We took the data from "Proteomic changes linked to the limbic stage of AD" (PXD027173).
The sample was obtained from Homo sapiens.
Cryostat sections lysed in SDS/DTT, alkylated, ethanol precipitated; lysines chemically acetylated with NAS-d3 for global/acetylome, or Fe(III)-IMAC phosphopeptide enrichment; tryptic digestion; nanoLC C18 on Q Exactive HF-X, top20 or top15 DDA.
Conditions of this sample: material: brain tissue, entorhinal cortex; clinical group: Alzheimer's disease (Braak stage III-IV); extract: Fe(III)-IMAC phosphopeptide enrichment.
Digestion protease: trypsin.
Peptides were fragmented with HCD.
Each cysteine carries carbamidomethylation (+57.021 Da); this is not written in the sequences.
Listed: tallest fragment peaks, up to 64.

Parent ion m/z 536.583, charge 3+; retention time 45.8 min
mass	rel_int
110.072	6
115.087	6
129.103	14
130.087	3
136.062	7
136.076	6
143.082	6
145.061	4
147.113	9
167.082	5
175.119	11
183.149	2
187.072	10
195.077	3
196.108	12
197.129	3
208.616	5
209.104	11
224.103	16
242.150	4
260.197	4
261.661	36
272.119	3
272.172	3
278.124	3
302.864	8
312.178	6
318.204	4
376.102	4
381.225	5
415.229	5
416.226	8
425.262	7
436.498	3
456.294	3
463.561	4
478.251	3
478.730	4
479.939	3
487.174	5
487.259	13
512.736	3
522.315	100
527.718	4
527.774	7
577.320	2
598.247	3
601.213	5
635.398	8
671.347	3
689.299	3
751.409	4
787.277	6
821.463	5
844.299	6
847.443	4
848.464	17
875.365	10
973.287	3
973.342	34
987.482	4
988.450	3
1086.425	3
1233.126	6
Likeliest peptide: AHS(ph)PQGEGEIPLHR (prob. 99%)
Modifications: phosphorylation on S3; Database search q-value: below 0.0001; Residues the ladder does not order: A1-H2, P4-Q5, G6-E7
Assignments: 110.072 is immonium H, 175.119 is y(1), 187.072 is internal GE, 209.104 is b(2), 261.661 is y(4) 2+, 278.124 is b(3)-H3PO4, 312.178 is y(2), 318.204 is y(5) 2+, 376.102 is b(3), 425.262 is y(3), 487.174 is b(9) 2+, 522.315 is y(4), 598.247 is internal PQGEGE, 601.213 is b(5), 635.398 is y(5), 689.299 is b(7)-H3PO4, 787.277 is b(7), 821.463 is y(7), 844.299 is b(8), 875.365 is b(9)-H3PO4, 973.342 is b(9), 988.450 is b(10)-H3PO4, 1086.425 is b(10)